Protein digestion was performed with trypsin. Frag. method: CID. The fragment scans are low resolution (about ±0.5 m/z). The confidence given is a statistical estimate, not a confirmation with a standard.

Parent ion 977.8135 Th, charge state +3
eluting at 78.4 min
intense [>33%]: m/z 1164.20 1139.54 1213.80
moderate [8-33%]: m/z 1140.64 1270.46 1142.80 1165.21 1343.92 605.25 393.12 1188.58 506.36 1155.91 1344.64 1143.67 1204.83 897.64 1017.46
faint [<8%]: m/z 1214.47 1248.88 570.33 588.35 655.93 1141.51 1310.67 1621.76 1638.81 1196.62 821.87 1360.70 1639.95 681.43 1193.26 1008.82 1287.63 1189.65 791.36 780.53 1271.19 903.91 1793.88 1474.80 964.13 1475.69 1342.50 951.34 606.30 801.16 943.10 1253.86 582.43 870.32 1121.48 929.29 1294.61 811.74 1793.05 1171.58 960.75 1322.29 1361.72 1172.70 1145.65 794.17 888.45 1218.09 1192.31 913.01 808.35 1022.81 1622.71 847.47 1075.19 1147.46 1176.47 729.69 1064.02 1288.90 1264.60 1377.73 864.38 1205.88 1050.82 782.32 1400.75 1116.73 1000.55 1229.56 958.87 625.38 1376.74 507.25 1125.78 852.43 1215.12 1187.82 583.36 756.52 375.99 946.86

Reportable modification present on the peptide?
Yes. Present: carbamylation on K15.

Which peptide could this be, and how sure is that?
NMFIVPTDEELANFK(+43.01)PDFVVYNASK
Estimated confidence: 90%

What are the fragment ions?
{"393.12": "b3", "506.36": "b4", "507.25": "b4 13C", "605.25": "b5", "606.30": "b5 13C", "780.53": "y7", "821.87": "y14²⁺", "943.10": "y16²⁺", "1139.54": "y10", "1140.64": "y10 13C", "1164.20": "y20²⁺", "1176.47": "b10", "1204.83": "y21-H2O²⁺", "1213.80": "y21²⁺", "1270.46": "y22²⁺", "1310.67": "y11", "1343.92": "y23²⁺", "1360.70": "b12", "1361.72": "b12 13C", "1474.80": "b13", "1475.69": "b13 13C", "1621.76": "b14", "1622.71": "b14 13C"}

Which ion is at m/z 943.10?
The peak at m/z 943.10 belongs to y16²⁺, i.e. the last 16 residues (ELANFKPDFVVYNASK), charge 2+.